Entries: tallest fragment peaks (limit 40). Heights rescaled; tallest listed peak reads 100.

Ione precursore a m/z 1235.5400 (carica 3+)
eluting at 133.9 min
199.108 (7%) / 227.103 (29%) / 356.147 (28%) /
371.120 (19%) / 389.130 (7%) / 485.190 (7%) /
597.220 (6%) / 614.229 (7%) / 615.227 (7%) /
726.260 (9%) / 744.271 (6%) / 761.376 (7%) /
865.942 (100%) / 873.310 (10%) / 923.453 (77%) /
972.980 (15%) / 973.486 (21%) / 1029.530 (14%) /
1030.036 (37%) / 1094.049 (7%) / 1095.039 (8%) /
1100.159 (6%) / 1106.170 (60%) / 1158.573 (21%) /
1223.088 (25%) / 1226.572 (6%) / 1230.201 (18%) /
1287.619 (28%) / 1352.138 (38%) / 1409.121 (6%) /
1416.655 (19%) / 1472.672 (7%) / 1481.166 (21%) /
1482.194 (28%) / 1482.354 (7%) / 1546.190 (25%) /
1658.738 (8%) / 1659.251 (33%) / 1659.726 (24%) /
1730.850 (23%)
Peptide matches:
- ESGDPEEEEEEEEELVDPLTTVREQC[Carbamidomethyl]EQLEK 0.90
Modified residues: carbamidomethylation on C26
Theoretical neutral mass: 3703.6054 Da
Mass error: -2.0 ppm
Share of listed intensity explained: 68%
Order not shown by the fragments: E1-D4, P5-E6, P18-K31
Identified fragments: 865.94 = y14²⁺; 923.45 = y15²⁺; 1352.14 = y22²⁺; 227.10 = internal PE; 356.15 = internal PEE; 1287.62 = y21²⁺; 1223.09 = y20²⁺; 1730.85 = y14; 973.49 = y16²⁺ M+1; 1481.17 = y24²⁺; 1158.57 = y19²⁺; 371.12 = b4-H2O; 1416.66 = y23²⁺; 972.98 = y16²⁺; 1029.53 = y17²⁺; 873.31 = b8; 726.26 = b7-H2O; 1658.74 = y27²⁺; 485.19 = internal PEEE; 1094.05 = y18²⁺; 199.11 = internal PE-CO; 615.23 = b6; 1472.67 = y24-NH3²⁺; 389.13 = b4; 614.23 = internal PEEEE; 597.22 = b6-H2O; 744.27 = b7

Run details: Sample source (organism): Homo sapiens. Recorded for this sample: strain: K562; material: nuclear fraction; extract: total protein; method: nanoLC-MS/MS Q Exactive Plus, data-dependent. Fragmented by HCD.